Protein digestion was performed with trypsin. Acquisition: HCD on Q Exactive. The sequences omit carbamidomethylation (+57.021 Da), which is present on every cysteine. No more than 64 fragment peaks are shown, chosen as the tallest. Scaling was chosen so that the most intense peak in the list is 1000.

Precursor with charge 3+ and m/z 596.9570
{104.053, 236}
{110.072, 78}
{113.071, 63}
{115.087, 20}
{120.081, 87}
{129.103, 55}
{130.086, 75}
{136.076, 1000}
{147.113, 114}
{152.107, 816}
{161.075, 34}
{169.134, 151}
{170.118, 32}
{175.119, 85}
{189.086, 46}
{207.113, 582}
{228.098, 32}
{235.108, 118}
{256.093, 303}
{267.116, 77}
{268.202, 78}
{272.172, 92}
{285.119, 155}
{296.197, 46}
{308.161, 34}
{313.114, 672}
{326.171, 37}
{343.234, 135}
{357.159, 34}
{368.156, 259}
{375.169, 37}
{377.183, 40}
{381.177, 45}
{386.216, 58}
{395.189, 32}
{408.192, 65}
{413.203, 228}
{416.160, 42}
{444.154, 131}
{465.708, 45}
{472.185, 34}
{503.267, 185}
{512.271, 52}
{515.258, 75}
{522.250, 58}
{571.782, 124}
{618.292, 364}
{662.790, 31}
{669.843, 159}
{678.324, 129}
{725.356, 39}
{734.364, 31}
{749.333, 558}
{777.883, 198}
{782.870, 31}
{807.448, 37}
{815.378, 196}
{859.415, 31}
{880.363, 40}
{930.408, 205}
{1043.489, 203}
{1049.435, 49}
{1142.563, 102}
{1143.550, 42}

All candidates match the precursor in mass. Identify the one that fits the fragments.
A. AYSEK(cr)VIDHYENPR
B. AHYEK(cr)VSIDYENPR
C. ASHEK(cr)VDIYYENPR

A, AYSEK(cr)VIDHYENPR. Matches (b and y ions) = 18 for A, 6 for B and 6 for C.

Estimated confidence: secure
Peak annotations: 175.12 [y1], 272.17 [y2], 386.22 [y3], 515.26 [y4], 678.32 [y5], 815.38 [y6], 408.19 [y6^2], 930.41 [y7], 465.71 [y7^2], 1043.49 [y8], 522.25 [y8^2], 1142.56 [y9], 571.78 [y9^2], 669.84 [y10^2], 734.36 [y11^2], 777.88 [y12^2], 859.42 [y13^2], 235.11 [b2], 725.36 [y11-H2O^2], 207.11 [a2], 413.20 [internal SEK(cr)], 512.27 [internal SEK(cr)V], 110.07 [imm H], 136.08 [imm Y]